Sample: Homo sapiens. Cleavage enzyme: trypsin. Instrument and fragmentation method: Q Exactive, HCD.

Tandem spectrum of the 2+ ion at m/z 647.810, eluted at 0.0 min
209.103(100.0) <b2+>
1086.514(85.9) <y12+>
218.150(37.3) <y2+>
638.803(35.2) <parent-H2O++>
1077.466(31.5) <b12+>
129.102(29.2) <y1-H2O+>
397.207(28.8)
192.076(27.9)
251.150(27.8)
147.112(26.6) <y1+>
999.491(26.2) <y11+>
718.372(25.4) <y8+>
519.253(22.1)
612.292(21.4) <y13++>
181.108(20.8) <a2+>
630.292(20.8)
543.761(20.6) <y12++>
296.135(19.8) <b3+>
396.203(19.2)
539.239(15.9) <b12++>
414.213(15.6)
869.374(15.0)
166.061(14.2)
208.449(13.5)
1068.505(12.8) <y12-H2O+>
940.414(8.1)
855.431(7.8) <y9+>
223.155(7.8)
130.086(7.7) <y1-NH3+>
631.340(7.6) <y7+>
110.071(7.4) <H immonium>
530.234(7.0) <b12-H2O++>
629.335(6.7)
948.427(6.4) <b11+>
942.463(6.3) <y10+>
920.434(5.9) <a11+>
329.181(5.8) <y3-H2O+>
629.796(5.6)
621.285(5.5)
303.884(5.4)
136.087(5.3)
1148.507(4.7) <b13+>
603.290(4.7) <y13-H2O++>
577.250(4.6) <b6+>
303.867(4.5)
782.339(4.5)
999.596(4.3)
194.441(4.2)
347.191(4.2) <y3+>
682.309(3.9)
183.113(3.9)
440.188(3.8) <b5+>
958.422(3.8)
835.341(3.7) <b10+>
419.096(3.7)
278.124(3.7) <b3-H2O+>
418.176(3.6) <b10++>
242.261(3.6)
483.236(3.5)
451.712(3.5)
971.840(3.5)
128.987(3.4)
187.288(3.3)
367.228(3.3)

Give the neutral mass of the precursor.
First m/z − 1.00728, then × 2: 1293.605 Da.

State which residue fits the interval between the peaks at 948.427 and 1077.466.
gap=129.039; residue=glutamate (E); residue mass=129.043

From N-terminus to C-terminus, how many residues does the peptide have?
14 residues.

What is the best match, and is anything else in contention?
AHSGSHSGGGLEAK
Match probability: 0.99
Runners-up: none

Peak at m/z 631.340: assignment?
The peak at m/z 631.340 is the ion y7+, which here means the last 7 residues (GGGLEAK), charge 1+.